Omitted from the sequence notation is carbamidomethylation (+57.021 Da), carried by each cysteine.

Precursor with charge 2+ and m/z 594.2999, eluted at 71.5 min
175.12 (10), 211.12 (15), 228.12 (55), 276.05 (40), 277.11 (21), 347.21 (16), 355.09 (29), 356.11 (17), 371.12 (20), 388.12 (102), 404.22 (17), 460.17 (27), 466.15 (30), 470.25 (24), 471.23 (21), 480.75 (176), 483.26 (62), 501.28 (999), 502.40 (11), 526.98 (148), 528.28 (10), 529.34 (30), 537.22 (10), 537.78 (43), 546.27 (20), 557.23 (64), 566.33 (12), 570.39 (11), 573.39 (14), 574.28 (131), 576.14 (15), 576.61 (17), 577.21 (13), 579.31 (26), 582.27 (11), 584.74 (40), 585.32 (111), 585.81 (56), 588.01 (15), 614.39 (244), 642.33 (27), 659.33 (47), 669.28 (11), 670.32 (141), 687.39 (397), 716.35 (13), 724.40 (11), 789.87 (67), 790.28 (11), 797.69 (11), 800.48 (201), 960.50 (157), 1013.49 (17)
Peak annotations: 175.12 (y1 +R), 404.22 (y3 +TQ), 501.28 (y4 +P), 614.39 (y5 +L), 800.48 (y6 +W), 960.50 (y7 +C), 480.75 (y7^2), 537.78 (y8^2 +N), 228.12 (b2 +LN), 388.12 (b3 +C), 574.28 (b4 +W), 687.39 (b5 +L), 1013.49 (b8 +PTQ), 483.26 (y4-18), 371.12 (b3-17), 557.23 (b4-17), 670.32 (b5-17), 546.27 (a4), 659.33 (a5), 585.32 (p-18^2), 502.40 (y4 isotope)
Hits:
1) LNCWLPTQR | 99%
Theoretical neutral mass: 1186.5917 Da
Precursor mass error: -5.4 ppm
Cleavages seen: 7 of 8
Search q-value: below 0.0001
Organism: Prymnesium parvum
Precursor neutral mass: 1186.585 Da

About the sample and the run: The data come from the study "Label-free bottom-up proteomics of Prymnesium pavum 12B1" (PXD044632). Sample origin: Prymnesium parvum. Sample details: strain: 12B1; material: lyophilized cell pellet; extract: tryptic peptides (urea/SDS lysate). Proteins were digested with trypsin. For these measurements the instrument was Orbitrap Fusion and fragmentation was done by CID. Expect fragment mass errors of up to 0.5 m/z.